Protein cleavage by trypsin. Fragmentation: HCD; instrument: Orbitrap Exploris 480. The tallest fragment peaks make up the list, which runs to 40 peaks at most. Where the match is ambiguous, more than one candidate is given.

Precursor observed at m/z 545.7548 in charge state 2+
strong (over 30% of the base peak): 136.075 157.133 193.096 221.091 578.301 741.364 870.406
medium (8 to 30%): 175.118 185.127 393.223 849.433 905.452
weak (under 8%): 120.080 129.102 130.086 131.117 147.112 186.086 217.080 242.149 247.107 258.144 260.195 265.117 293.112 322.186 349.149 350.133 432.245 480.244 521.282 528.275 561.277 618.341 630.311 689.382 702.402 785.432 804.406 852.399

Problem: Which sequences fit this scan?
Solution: GYEYGQAFR
Confidence: very likely

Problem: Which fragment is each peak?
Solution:
175.118  y1 +R
322.186  y2 +F
393.223  y3 +A
521.282  y4 +Q
578.301  y5 +G
741.364  y6 +Y
870.406  y7 +E
221.091  b2 +GY
350.133  b3 +E
561.277  y5-NH3
852.399  y7-H2O
193.096  a2
186.086  internal GQ
265.117  internal YE-CO
293.112  internal YE
349.149  internal YGQ
120.080  F immonium
136.075  Y immonium